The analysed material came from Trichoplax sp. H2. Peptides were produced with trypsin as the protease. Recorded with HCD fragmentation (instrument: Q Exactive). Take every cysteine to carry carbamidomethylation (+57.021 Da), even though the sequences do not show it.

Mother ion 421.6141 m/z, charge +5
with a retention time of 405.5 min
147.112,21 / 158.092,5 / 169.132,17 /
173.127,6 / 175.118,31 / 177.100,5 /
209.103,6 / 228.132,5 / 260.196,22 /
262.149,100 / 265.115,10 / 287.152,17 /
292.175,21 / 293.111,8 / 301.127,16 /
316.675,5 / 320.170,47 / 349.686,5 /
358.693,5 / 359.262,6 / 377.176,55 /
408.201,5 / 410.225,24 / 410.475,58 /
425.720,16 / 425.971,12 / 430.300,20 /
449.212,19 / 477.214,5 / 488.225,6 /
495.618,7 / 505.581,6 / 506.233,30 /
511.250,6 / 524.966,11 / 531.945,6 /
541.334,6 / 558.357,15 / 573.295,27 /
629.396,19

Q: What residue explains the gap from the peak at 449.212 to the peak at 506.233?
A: For a gap of 57.021, the match is glycine (G), with residue mass 57.021.

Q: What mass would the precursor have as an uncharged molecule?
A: The m/z less the proton mass (1.00728), all multiplied by 5, is 2103.034 Da.

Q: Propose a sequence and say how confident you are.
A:
1. RYEGFYHALHKEPVDSR (near certain, 99%)

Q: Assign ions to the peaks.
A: 158.092 [y(1)-NH3], 175.118 [y(1)], 209.103 [internal HA], 262.149 [y(2)], 265.115 [internal YE-CO], 287.152 [y(5)++], 292.175 [a(2)], 293.111 [internal YE], 301.127 [internal YH], 320.170 [b(2)], 377.176 [y(3)], 449.212 [b(3)], 477.214 [b(7)++], 488.225 [b(4)-H2O], 506.233 [b(4)], 511.250 [b(12)+++], 573.295 [y(5)]